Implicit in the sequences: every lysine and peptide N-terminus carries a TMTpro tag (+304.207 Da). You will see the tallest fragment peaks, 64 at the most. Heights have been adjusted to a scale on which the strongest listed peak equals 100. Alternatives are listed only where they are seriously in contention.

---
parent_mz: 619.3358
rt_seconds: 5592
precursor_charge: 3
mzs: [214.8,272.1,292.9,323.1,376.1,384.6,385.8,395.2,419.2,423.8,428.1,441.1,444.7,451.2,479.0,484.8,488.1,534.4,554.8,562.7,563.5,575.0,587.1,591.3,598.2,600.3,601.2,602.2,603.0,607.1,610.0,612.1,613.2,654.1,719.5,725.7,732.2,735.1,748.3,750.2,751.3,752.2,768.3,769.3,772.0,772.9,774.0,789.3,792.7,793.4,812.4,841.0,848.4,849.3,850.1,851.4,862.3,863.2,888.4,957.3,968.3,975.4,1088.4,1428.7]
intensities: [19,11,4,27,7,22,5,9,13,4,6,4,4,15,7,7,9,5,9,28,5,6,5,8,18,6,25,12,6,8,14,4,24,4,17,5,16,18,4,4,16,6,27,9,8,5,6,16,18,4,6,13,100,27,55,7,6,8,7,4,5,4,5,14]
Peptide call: NPSEGVSLPAGDRPR (99%)
PTMs: only the fixed ones; Calculated monoisotopic mass: 1854.9873 Da; Matched intensity: 41%; Backbone bonds with an ion: 9 of 14; Source protein: RNA polymerase II-associated protein 3 (Rpap3, Q9D706); Protein positions: 474-488; Order not fixed by the main ion series: P2-E4, P9-A10, G11-D12, P14-R15
Fragment matches: y2 272.1, y3 428.1, y3++ 214.8, y5 600.3, y7 768.3, y7++ 384.6, y8++ 441.1, y9 968.3, y9++ 484.8, y10++ 534.4, y11++ 562.7, y14++ 719.5, b1 419.2, b4 732.2, b5 789.3, b5++ 395.2, b6 888.4, b7 975.4, b8 1088.4, b12 1428.7, b13++ 792.7, y7-NH3 751.3, b7-H2O 957.3, b7++ or a2 488.1, precursor-H2O+++ 613.2, y7-NH3 M+1 752.2, y7 M+1 769.3

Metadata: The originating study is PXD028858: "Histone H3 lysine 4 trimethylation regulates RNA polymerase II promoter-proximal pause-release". Taxonomy: Mus musculus. Cleavage enzyme: trypsin. How were the spectra acquired? On Orbitrap Fusion Lumos, using CID. Expect fragment mass errors of up to 0.5 m/z.